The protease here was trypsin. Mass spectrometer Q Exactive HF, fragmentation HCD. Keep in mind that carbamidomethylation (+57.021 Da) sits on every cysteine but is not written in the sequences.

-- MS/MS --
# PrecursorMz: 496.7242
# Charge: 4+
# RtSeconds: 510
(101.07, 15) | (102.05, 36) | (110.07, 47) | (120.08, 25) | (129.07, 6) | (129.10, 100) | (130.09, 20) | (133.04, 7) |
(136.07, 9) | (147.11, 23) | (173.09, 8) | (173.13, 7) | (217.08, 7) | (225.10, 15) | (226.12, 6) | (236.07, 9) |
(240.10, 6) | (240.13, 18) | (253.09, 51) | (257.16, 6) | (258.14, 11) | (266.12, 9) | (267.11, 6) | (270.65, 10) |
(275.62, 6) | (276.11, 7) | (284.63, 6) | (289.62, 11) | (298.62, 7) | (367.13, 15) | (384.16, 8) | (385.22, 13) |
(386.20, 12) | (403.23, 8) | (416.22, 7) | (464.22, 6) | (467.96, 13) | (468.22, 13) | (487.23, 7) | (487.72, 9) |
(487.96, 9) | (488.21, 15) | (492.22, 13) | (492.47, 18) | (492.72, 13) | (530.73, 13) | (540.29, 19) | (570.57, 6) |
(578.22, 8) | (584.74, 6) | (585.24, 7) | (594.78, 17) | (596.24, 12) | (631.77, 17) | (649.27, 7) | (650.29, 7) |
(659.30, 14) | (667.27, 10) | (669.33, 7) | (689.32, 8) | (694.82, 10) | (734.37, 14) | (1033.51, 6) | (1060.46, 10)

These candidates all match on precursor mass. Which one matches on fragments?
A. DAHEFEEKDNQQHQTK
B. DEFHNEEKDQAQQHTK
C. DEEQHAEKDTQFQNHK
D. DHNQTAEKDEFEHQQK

The answer is D, DHNQTAEKDEFEHQQK. For the b and y ions, the match counts are 1 for A, 2 for B, 1 for C and 17 for D.

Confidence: secure
Peaks accounted for: 101.07 -> Imm-Q, 102.05 -> Imm-E, 110.07 -> Imm-H, 120.08 -> Imm-F, 129.10 -> y1-H2O, 130.09 -> y1-NH3, 147.11 -> y1, 173.09 -> internal TA, 225.10 -> a2, 253.09 -> b2, 257.16 -> y2-H2O, 258.14 -> y2-NH3, 266.12 -> internal HQ, 267.11 -> internal EH, 270.65 -> y4^2, 289.62 -> b5-H2O^2, 298.62 -> b5^2, 367.13 -> b3, 385.22 -> y3-H2O, 386.20 -> y3-NH3, 403.23 -> y3, 464.22 -> y7-H2O^2, 467.96 -> y15^4, 468.22 -> y15^4 iso1, 492.22 -> p-H2O^4, 492.47 -> p-NH3^4, 492.72 -> p-NH3^4 iso1, 530.73 -> y8^2, 540.29 -> y4, 570.57 -> b14^3, 578.22 -> b5-H2O, 584.74 -> b10^2, 585.24 -> b10^2 iso1, 594.78 -> y9^2, 596.24 -> b5, 649.27 -> b6-H2O, 650.29 -> y10-H2O^2, 659.30 -> y10^2, 667.27 -> b6, 669.33 -> y5, 694.82 -> y11^2, 1060.46 -> y8